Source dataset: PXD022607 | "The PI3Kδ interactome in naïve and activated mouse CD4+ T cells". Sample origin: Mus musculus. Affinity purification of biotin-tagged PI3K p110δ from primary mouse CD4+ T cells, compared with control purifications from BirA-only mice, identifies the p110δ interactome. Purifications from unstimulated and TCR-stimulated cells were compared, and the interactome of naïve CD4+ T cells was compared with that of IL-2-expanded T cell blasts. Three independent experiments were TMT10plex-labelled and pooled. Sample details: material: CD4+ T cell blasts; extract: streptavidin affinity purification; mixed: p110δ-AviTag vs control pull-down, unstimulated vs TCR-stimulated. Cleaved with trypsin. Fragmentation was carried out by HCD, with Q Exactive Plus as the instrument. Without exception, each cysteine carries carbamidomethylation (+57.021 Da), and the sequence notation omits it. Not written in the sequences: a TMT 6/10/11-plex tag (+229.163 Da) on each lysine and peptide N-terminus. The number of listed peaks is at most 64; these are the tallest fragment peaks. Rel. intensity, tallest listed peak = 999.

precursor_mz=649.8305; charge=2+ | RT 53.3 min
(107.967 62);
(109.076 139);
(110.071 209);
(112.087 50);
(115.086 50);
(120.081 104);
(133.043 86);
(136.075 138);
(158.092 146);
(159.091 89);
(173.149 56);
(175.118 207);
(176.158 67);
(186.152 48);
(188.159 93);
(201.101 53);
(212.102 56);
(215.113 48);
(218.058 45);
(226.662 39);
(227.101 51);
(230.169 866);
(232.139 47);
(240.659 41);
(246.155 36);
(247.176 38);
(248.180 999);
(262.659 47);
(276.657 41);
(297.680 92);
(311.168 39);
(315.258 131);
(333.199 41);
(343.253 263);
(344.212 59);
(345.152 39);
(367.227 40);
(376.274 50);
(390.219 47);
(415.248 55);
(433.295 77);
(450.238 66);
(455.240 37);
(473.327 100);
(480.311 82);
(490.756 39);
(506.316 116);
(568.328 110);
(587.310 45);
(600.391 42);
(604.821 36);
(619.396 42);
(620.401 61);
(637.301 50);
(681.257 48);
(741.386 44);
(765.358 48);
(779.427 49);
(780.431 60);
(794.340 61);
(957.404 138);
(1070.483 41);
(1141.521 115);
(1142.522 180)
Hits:
1. LYICAGCGR	0.99
Elemental formula: C52[13C]4H92N15[15N]O15S2
Mass error: -0.7 ppm
Share of listed intensity explained: 34%
Bond coverage: 6 of 8
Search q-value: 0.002
Source protein: Zinc finger protein 771 (Znf771, Q8BJ90)
Protein's organism: Mus musculus
Peak labels: imm(R-17) at 112.09, imm(C(cam)) at 133.04, imm(Y) at 136.08, y1-17 at 158.09, y1 at 175.12, y2-17 at 215.11, whole tag at 230.17, y2 at 232.14, a1 at 315.26, b1 at 343.25, b2 at 506.32, b3 at 619.40, b4 at 779.43